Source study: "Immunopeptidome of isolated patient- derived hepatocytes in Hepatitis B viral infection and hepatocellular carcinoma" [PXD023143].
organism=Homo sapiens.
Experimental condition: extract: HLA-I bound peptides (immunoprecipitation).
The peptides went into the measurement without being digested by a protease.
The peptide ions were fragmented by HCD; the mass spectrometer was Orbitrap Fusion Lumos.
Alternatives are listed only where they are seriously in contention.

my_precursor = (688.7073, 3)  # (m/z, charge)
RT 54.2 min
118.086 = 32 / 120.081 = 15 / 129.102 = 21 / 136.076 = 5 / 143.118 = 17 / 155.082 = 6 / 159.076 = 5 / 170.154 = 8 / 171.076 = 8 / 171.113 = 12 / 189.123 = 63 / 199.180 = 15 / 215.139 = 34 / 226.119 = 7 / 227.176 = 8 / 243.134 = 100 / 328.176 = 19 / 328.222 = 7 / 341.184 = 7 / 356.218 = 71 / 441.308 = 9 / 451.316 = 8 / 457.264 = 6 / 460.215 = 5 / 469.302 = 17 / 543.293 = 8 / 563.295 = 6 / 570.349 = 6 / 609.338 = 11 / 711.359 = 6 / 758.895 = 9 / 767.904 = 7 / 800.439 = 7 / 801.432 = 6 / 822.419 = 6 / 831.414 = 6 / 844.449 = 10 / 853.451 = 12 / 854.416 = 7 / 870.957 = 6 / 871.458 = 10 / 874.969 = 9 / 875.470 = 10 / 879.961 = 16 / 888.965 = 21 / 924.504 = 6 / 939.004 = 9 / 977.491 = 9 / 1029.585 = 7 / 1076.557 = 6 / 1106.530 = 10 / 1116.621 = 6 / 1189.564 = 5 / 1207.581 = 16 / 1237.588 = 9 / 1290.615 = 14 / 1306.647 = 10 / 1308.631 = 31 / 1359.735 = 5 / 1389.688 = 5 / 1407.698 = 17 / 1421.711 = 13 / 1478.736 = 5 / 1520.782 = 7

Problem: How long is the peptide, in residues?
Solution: The peptide is 20 residues long.

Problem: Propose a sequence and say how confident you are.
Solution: LEIITTEKTSKDTSASAVAV
Confidence: confident, 99%
Competing matches: none in contention

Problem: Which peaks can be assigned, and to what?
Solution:
m/z 118.086: y1
m/z 189.123: y2
m/z 243.134: b2
m/z 356.218: b3
m/z 469.302: b4
m/z 570.349: b5
m/z 800.439: b7
m/z 1029.585: b9
m/z 1116.621: b10
m/z 1359.735: b12
m/z 853.451: b16(2+)
m/z 888.965: b17(2+)
m/z 171.113: y2-H2O
m/z 844.449: b16-H2O(2+)
m/z 879.961: b17-H2O(2+)
m/z 215.139: a2
m/z 328.222: a3
m/z 441.308: a4
m/z 159.076: int(SA)
m/z 199.180: int(II-CO)
m/z 227.176: int(II)
m/z 457.264: int(EIIT)

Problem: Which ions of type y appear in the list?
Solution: y1 and y2.

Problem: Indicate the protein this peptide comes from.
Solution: Trifunctional enzyme subunit alpha, mitochondrial (HADHA, P40939), residues 509 to 528.

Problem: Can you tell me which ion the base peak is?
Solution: The peak at m/z 243.134 is b2: the first 2 residues (LE), charge 1+.

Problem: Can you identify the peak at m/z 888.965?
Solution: It is b17(2+) at m/z 888.965: the first 17 residues (LEIITTEKTSKDTSASA), charge 2+.